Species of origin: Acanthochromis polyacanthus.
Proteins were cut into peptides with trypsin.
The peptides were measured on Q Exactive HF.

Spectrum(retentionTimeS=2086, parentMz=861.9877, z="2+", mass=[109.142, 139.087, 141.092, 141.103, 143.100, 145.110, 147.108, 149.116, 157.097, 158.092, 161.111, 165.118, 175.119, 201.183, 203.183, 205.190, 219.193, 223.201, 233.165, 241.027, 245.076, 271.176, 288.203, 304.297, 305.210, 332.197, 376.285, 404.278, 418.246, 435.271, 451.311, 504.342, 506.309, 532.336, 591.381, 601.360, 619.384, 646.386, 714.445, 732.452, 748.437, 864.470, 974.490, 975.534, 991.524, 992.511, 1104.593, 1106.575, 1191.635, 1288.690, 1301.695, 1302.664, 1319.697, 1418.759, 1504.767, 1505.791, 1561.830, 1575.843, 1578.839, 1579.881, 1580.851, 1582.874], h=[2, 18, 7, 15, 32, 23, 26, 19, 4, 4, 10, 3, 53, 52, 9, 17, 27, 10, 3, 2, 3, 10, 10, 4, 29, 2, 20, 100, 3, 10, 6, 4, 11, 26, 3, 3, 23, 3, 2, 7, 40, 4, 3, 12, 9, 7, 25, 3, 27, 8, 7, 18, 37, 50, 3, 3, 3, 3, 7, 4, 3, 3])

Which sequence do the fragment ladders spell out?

Neutral precursor mass: 1721.961 Da, from m/z 861.9877 at charge 2+.

Reading from the C-terminal end, the y series starts at water plus a proton (19.018):
y1 175.119: +156.101 = R
y2 288.203: +113.084 = L/I
y3 435.271: +147.068 = F
y4 506.309: +71.038 = A
y5 619.384: +113.075 = L/I
y6 748.437: +129.053 = E
y8 991.524: +243.087 = a gap that may be D + Q, or E + N, or G + W (this step gives no order)
y10 1191.635: +200.111 = a gap that may be L/I + S, or T + V (this step gives no order)
y11 1319.697: +128.062 = Q
What is left from the last y ion to MH+: 403.27 = V with the terminal +304.21

Stepping through the b ions from the N-terminus, beginning from a proton (1.007):
b1 404.278: +403.271 = V with the terminal +304.21
b2 532.336: +128.058 = Q
b4 732.452: +200.116 = a gap that may be L/I + S, or T + V (this step gives no order)
b6 975.534: +243.082 = a gap that may be D + Q, or E + N, or G + W (this step gives no order)
b7 1104.593: +129.059 = E

What the steps support is [iTRAQ8plex]-VQ{200.116}{243.082}ELAFLR; they leave the rest open. L is written for L/I.

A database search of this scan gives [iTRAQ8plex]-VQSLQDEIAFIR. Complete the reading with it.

200.116 = SL (calculated 200.116)
243.082 = QD (calculated 243.086)
Its calculated mass is 1721.962 Da, and the precursor gives 1721.961.

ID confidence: 99%
Ions assigned: 158.09 -> y1-NH3 | 175.12 -> y1 | 245.08 -> internal DE | 271.18 -> y2-NH3 | 288.20 -> y2 | 305.21 -> cleaved tag | 332.20 -> internal IAF | 376.29 -> a1 | 404.28 -> b1 | 418.25 -> y3-NH3 | 435.27 -> y3 | 504.34 -> a2 | 506.31 -> y4 | 532.34 -> b2 | 591.38 -> a3 | 601.36 -> b3-H2O | 619.38 -> y5 | 714.45 -> b4-H2O | 732.45 -> b4 | 748.44 -> y6 | 974.49 -> y8-NH3 | 975.53 -> b6 | 991.52 -> y8 | 1104.59 -> b7 | 1191.64 -> y10 | 1288.69 -> b9 | 1301.70 -> y11-H2O | 1302.66 -> y11-NH3 | 1319.70 -> y11 | 1418.76 -> b10-NH3